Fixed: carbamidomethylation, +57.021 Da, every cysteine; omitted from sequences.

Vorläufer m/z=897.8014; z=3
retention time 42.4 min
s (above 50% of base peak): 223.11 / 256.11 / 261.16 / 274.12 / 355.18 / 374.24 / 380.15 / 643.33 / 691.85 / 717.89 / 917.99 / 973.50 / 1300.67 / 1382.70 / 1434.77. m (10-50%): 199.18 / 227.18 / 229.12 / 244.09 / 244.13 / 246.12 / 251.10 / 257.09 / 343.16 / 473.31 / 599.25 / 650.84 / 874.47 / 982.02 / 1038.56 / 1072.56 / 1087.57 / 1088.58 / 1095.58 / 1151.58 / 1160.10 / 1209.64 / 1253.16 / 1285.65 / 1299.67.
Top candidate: WSVENIQSALEPHKNDIQEVLNK, 99%
Chemical formula: C118H187N33O39; Explained intensity: 61%; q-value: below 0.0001; Precursor neutral mass: 2690.382 Da; Order not shown by the fragments: A9-E11, P12-K14, N15-E19, N22-K23
Labelled peaks: 1434.77 is y12 | 256.11 is b2-18 | 973.50 is y17-17(2+) | 261.16 is y2 | 355.18 is b3-18 | 274.12 is b2 | 717.89 is y12(2+) | 917.99 is y16(2+) | 374.24 is y3 | 982.02 is y17(2+) | 1160.10 is y20(2+) | 1095.58 is y19(2+) | 1253.16 is y22(2+) | 473.31 is y4 | 1038.56 is y18(2+) | 599.25 is b5-17 | 343.16 is VEN internal | 1072.56 is y9 | 1209.64 is y21(2+) | 874.47 is y15(2+) | 244.09 is EN internal | 246.12 is a2 | 229.12 is VE internal | 244.13 is y2-17 | 1151.58 is y20-17(2+)

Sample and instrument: Conditions of this sample: material: dried whole insect powder. The proteins underwent trypsin digestion. The measurements were made on Q Exactive HF.